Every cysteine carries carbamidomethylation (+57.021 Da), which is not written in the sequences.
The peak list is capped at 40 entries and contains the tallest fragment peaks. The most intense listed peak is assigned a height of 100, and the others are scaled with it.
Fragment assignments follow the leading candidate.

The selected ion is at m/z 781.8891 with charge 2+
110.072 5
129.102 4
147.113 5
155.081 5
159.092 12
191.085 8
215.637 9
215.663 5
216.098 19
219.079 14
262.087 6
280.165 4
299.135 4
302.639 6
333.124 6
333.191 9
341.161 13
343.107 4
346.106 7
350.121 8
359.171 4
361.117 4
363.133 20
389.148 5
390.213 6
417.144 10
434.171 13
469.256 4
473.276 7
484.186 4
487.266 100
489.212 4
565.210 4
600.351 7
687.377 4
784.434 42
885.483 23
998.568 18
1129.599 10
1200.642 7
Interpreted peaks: y1 (147.11), y2 (333.19), y3 (390.21), y4 (487.27), y5 (600.35), y6 (687.38), y7 (784.43), y8 (885.48), y9 (998.57), y10 (1129.60), y11 (1200.64), b2 (216.10), b3 (363.13), b4 (434.17), b5 (565.21), y1-H2O (129.10), y4-H2O (469.26), b3-CH4SO (299.14), b3-NH3 (346.11), b4-NH3 (417.14), internal PG (155.08), internal M[Oxidation]A-CO (191.09), internal M[Oxidation]A (219.08), internal NM[Oxidation] (262.09), internal NM[Oxidation]A (333.12), internal PGW (341.16), internal M[Oxidation]AM (350.12), imm W (159.09)
Possible sequences: {"TNM[Oxidation]AMLTPSLPGWK": "firm"}
Observed mass: 1561.764 Da | Order taken from the database: T1-N2

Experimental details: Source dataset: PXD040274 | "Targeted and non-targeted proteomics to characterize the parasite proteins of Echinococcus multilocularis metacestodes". The biological source of the sample is Echinococcus multilocularis. Experimental condition: material: metacestode vesicle tissue; method: nanoLC C18, Q Exactive, data-dependent label-free. Peptides were produced with trypsin as the protease. Precursor fragmentation: HCD.